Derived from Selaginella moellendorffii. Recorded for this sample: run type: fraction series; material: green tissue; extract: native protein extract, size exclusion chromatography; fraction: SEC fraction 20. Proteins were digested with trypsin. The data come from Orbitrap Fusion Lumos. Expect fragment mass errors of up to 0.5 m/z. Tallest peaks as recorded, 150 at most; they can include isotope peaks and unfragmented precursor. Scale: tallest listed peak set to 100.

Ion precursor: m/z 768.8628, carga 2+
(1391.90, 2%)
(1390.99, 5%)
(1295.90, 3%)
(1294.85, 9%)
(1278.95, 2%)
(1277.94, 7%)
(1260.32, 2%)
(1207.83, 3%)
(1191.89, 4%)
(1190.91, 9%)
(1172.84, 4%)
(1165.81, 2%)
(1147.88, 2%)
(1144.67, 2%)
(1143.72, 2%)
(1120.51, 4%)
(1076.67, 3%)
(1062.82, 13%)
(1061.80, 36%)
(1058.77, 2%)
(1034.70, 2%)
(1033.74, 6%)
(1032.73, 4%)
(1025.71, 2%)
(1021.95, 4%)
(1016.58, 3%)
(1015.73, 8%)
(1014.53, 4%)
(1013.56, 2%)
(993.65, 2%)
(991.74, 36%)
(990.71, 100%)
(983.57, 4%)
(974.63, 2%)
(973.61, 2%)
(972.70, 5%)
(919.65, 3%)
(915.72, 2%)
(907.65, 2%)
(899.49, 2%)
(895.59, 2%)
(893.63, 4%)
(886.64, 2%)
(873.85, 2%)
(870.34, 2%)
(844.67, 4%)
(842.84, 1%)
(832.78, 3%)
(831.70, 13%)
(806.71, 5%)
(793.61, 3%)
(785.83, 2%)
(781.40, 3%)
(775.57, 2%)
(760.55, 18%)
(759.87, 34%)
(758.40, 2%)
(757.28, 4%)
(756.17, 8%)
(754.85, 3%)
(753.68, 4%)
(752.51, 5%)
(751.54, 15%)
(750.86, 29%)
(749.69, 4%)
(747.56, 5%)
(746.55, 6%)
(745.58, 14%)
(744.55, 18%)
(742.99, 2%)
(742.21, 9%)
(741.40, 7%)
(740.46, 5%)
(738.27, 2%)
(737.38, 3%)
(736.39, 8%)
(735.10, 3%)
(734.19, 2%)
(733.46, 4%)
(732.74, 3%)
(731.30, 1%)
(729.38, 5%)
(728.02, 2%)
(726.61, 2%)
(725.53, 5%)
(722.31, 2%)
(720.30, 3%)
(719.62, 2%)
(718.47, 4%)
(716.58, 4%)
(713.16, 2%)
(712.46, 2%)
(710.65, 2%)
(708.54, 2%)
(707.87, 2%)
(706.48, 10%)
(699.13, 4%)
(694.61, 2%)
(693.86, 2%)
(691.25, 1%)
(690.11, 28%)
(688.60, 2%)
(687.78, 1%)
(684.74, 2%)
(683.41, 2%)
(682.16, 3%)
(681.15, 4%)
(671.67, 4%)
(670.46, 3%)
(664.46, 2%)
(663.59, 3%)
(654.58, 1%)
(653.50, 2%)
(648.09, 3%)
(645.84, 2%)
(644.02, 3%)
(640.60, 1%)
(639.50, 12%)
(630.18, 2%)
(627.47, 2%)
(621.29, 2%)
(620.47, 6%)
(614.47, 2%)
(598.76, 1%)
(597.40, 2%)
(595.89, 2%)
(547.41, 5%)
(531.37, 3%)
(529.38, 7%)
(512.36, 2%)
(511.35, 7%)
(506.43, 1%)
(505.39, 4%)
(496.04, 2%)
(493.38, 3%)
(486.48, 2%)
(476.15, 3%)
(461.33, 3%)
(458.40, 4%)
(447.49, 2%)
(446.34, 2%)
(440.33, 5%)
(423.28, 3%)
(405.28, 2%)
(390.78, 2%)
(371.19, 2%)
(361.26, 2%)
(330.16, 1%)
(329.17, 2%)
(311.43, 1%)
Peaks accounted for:
ion	m/z
y5	620.47
y6	806.71
y7	893.63
y8	990.71
y9	1061.80
y10	1190.91
y11	1277.94
y11++	639.50
y12++	690.11
b6	547.41
b10	1032.73
b13	1390.99
y8-H2O	972.70
y10-H2O	1172.84
b5-H2O	458.40
b6-H2O	529.38
precursor-H2O++	759.87
y5 isotope	621.29
y8 isotope	991.74
y9 isotope	1062.82
y10 isotope	1191.89
y11 isotope	1278.95
b13 isotope	1391.90
Possible sequences:
* SATSEAPSWDETKK	99%
Mods: none
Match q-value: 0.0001
Stretches of unproven order: S1-A2, E11-K13